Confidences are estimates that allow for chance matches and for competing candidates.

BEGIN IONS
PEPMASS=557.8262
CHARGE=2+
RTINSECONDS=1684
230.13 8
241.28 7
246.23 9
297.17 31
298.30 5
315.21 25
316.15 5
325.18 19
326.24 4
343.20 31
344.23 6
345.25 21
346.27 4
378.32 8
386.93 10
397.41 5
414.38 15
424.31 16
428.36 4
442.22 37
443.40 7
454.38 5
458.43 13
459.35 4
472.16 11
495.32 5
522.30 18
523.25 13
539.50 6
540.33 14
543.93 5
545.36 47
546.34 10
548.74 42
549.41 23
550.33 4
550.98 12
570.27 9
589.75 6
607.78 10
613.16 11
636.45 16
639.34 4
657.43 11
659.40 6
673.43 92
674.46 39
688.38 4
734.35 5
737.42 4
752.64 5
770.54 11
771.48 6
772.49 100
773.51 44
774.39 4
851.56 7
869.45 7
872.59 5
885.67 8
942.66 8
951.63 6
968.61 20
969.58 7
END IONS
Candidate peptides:
* GDGLVQSIVVK (0.99)
Elemental formula: C49H87N13O16
Precursor error: -1.4 ppm
Share of listed intensity explained: 71%
Bond coverage: 9 of 10
Residues the ladder does not order: G1-D2
Fragment matches: b3 230.13 | y2 246.23 | a4 315.21 | b4-H2O 325.18 | b4 343.20 | y3 345.25 | y7²⁺ 386.93 | b5-H2O 424.31 | b5 442.22 | y4 458.43 | y4+i 459.35 | y9²⁺ 472.16 | y5 545.36 | y5+i 546.34 | precursor-H2O²⁺ 548.74 | b6 570.27 | b7-H2O 639.34 | b7 657.43 | y6 673.43 | y6+i 674.46 | b8 770.54 | b8+i 771.48 | y7 772.49 | y7+i 773.51 | b9-H2O 851.56 | b9 869.45 | y8 885.67 | y9 942.66 | b10-NH3 951.63 | b10 968.61 | b10+i 969.58

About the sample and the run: The sample was sourced from Eubacterium limosum. Recorded for this sample: strain: ATCC 8486; genome: CP019962.1; material: cells; treatment: gamma-butyrobetaine as growth substrate; dose: 50 mM; medium: defined anaerobic low salt medium. Proteolysis was carried out with trypsin. The instrument in this experiment was Orbitrap Fusion. Fragment m/z values are accurate only to about 0.5.